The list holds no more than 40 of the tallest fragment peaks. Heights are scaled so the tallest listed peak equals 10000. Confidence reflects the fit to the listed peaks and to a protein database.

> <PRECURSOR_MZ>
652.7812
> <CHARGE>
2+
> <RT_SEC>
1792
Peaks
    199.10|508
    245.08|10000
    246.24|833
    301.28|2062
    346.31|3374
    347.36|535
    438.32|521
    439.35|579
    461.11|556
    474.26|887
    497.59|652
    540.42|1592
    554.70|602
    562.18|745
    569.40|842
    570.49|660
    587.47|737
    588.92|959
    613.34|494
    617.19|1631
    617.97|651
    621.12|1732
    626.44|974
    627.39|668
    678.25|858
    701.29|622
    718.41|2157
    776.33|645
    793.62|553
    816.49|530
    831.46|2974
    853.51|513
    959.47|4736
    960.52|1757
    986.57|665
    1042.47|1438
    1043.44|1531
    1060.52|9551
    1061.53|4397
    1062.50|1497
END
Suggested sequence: YHC[Carbamidomethyl]QELQTPE (confidence 99%)
Calculated mass: 1303.5503 Da
Precursor mass error: -1.9 ppm
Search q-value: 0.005
Measured neutral mass: 1303.548 Da
Peptide ends: one end was not made by the enzyme
Peak annotations: 245.08 -> y(2), 301.28 -> b(2), 346.31 -> y(3), 461.11 -> b(3), 474.26 -> y(4), 569.40 -> y(5)-18, 587.47 -> y(5), 701.29 -> b(5)-17, 718.41 -> b(5), 831.46 -> b(6), 959.47 -> b(7), 960.52 -> b(7) iso1, 986.57 -> y(8)-18, 1042.47 -> b(8)-18, 1043.44 -> b(8)-17, 1060.52 -> b(8), 1061.53 -> b(8) iso1

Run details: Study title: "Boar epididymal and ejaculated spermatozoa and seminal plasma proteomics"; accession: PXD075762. The sample was prepared from Sus scrofa domesticus. Recorded for this sample: strain: Pietrain; material: epididymal spermatozoa; health: mature fertile; fraction: gel band 19; extract: SDS extraction, SDS-PAGE in-gel tryptic digest. Protease: trypsin. Fragmentation: CID; instrument: LTQ Orbitrap Velos. Fragments were measured at unit resolution, so match them within 0.5 m/z.